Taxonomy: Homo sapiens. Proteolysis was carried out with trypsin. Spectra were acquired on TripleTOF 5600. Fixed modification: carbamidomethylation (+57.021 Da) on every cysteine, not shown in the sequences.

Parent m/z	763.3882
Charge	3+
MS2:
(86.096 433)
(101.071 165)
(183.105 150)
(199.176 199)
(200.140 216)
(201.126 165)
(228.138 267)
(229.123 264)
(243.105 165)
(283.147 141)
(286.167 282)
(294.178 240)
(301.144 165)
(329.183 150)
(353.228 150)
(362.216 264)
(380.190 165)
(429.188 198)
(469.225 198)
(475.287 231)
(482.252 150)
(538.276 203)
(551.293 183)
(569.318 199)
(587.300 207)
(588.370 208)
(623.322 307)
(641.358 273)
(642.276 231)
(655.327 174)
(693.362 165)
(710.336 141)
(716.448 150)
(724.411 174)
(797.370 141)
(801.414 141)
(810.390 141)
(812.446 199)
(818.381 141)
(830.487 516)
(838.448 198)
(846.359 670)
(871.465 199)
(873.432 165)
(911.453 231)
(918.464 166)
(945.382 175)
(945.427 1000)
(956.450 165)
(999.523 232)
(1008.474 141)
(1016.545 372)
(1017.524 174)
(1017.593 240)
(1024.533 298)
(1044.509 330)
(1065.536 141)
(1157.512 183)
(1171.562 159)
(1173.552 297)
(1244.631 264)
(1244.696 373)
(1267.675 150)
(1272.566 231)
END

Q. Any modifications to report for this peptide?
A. No.

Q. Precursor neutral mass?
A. Applying (m/z − 1.00728) × 3 yields 2287.143 Da.

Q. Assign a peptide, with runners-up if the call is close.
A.
1) NQHFDGFVVEVWNQLLSQK [0.99]

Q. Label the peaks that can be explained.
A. y4 (475.287), y5 +L (588.370), y6 +Q (716.448), y7 +N (830.487), y8 +W (1016.545), b2 +NQ (243.105), b5 +HFD (642.276), b7 +GF (846.359), b8 +V (945.427), b9 +V (1044.509), b10 +E (1173.552), y7-18 (812.446), y8-17 (999.523), int LSQ (329.183), int WNQ (429.188), imm. L/I (86.096), imm. Q (101.071)

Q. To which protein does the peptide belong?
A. Chitinase domain-containing protein 1 (CHID1, Q9BWS9), residues 183 to 201.